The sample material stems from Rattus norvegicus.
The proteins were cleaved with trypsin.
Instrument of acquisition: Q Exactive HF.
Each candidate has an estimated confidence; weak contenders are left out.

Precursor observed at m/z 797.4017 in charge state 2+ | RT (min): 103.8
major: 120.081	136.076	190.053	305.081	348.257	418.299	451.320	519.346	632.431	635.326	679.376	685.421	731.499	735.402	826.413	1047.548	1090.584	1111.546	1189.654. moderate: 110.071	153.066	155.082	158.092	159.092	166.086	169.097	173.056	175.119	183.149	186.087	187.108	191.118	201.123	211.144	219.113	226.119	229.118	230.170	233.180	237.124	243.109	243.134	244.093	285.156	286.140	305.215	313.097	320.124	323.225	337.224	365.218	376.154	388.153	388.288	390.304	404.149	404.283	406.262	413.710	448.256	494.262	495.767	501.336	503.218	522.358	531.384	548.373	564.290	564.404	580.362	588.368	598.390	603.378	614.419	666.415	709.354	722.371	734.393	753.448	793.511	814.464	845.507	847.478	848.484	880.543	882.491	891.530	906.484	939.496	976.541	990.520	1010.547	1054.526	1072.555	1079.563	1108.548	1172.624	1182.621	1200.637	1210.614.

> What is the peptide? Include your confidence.
- [TMTpro]-TIC[Carbamidomethyl]M[Oxidation]LDGVFAF 0.99

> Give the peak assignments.
Imm-F 120.081 | y1+ 166.086 | y2-H2O+ 219.113 | y2+ 237.124 | internal LDG 286.140 | intact tag 305.215 | internal M[Oxidation]LD 376.154 | b1+ 406.262 | b2-H2O+ 501.336 | b2+ 519.346 | b3+ 679.376 | b4+ 826.413 | b5+ 939.496 | b6-CH4SO+ 990.520 | b7-CH4SO+ 1047.548 | b6+ 1054.526 | b7+ 1111.546 | a8+ 1182.621 | b8+ 1210.614